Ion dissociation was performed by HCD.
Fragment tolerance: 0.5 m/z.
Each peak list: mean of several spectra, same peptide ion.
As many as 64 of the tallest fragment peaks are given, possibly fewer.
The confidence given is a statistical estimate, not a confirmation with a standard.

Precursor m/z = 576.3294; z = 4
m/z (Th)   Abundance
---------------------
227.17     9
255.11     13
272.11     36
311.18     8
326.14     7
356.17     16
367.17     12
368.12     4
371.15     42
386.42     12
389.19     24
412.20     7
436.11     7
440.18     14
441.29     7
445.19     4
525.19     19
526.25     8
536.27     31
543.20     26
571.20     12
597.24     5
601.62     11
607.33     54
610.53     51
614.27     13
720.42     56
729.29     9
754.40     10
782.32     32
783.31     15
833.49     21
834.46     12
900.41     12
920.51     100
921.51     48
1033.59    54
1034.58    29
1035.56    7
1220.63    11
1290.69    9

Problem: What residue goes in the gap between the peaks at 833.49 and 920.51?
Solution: The match is serine (S): gap 87.02, residue mass 87.03.

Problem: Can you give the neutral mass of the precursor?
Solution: With 1.00728 as the proton mass, (m/z − 1.00728) × 4 = 2301.288 Da.

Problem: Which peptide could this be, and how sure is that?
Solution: EKDGIWAVLAWLSIIAFKNK (confidence 99%)

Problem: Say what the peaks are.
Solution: {"389.19": "y3", "536.27": "y4", "607.33": "y5", "720.42": "y6", "833.49": "y7", "920.51": "y8", "1033.59": "y9", "610.53": "y10++", "1290.69": "y11", "543.20": "b5", "272.11": "b5++", "729.29": "b6", "371.15": "y3-H2O", "412.20": "b4-H2O", "525.19": "b5-H2O", "782.32": "b7-H2O", "356.17": "b3-NH3 or b6-H2O++", "834.46": "y7 isotope", "921.51": "y8 isotope", "1034.58": "y9 isotope"}

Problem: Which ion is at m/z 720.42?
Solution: The identity of the m/z 720.42 peak is y6: the last 6 residues (IAFKNK), charge 1+.